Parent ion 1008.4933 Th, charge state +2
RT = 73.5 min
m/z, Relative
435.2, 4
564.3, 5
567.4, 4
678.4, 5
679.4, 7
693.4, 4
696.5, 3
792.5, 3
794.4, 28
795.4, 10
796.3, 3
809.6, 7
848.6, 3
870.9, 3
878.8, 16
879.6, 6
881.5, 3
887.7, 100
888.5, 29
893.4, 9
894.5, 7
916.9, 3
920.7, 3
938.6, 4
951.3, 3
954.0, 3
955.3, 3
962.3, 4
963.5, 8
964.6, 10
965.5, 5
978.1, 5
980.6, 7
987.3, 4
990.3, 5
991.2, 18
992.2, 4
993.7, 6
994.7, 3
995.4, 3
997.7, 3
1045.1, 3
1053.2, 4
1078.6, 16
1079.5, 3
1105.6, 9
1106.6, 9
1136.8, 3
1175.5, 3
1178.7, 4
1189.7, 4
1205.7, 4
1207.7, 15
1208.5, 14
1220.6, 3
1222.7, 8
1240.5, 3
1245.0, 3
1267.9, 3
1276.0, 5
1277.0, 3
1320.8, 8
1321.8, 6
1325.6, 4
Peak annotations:
* 564.3 = y5
* 693.4 = y6 +E
* 794.4 = y7 +T
* 893.4 = y8 +V
* 964.6 = y9 +A
* 1078.6 = y10 +N
* 1207.7 = y11 +E
* 1320.8 = y12 +I
* 887.7 = y16++
* 567.4 = b5
* 696.5 = b6 +E
* 809.6 = b7 +I
* 938.6 = b8 +E
* 1222.7 = b11 +NAV
* 1189.7 = y11-H2O
* 878.8 = y16-H2O++
* 678.4 = b6-H2O
* 679.4 = b6-NH3
* 792.5 = b7-NH3
* 920.7 = b8-H2O
* 1105.6 = b10-H2O
* 1205.7 = b11-NH3
* 795.4 = y7 isotope
* 965.5 = y9 isotope
* 1079.5 = y10 isotope
* 1208.5 = y11 isotope
* 1321.8 = y12 isotope
Candidate: ELPLNEIENAVTEENSSK
Reliability: very strong, 99%
Mods: none | Molecular formula: C84H138N22O35 | Bonds covered: 10 of 17 | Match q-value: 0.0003 | Measured neutral mass: 2014.972 Da | Order not fixed by the main ion series: E1-L2, P3-N5, E14-K18

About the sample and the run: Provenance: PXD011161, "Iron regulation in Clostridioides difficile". The sample was obtained from Clostridioides difficile 050-P50-2011. Sample details: material: cells (cytoplasmic proteome); genotype: wild type; treatment: low iron; dose: 0.2 µM iron; time: exponential growth phase; medium: Clostridium difficile minimal medium (CDMM). Enzyme used for proteolysis: trypsin. Instrument: LTQ Orbitrap Elite (fragmentation by CID). Fragment masses are of low resolution, good to about 0.5 m/z.